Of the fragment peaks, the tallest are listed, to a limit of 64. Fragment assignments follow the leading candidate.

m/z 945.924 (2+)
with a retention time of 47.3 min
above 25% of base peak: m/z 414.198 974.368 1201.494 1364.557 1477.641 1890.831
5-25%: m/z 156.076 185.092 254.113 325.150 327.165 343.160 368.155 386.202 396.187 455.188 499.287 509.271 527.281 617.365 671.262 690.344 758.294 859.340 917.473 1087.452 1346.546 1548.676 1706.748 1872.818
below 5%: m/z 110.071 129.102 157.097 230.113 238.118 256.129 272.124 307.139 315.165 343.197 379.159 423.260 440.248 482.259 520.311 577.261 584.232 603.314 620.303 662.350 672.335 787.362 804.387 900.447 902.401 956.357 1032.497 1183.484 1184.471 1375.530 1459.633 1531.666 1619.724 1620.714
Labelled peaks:
  156.076 y1
  368.155 y3
  455.188 y4
  584.232 y5
  671.262 y6
  758.294 y7
  859.340 y8
  974.368 y9
  1087.452 y10
  1201.494 y11
  1364.557 y12
  1477.641 y13
  1548.676 y14
  1619.724 y15
  1706.748 y16
  902.401 y17++
  185.092 b2
  272.124 b3
  343.160 b4
  414.198 b5
  527.281 b6
  690.344 b7
  804.387 b8
  917.473 b9
  1032.497 b10
  956.357 y9-H2O
  1183.484 y11-H2O
  1184.471 y11-NH3
  1346.546 y12-H2O
  1459.633 y13-H2O
  254.113 b3-H2O
  325.150 b4-H2O
  396.187 b5-H2O
  509.271 b6-H2O
  672.335 b7-H2O
  787.362 b8-NH3
  900.447 b9-NH3
  157.097 a2
  315.165 a4
  386.202 a5
  499.287 a6
  662.350 a7
  1890.831 p
  230.113 internal SAA
  238.118 internal PSA-H2O
  256.129 internal PSA
  327.165 internal PSAA
  343.197 internal SAAI
  440.248 internal PSAAI
  603.314 internal PSAAIY
  110.071 imm. H
  1620.714 y15 isotope
Assignment: SPSAAIYNIDTSSESPDH (prob. 0.99)
Molecular formula: C79H119N21O33
Monoisotopic mass: 1889.8279 Da
Source protein: Fatty acid synthase (FASN, P49327)
Residues: 856-873
Measured neutral mass: 1889.833 Da

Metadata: Species sampled: Homo sapiens. Sample details: strain: C8166; material: T cell line cells; treatment: uninfected; extract: HLA class I-bound peptides (W6/32 immunoprecipitation). Peptides analyzed as is, no protease digest. The instrument used was Orbitrap Fusion Lumos.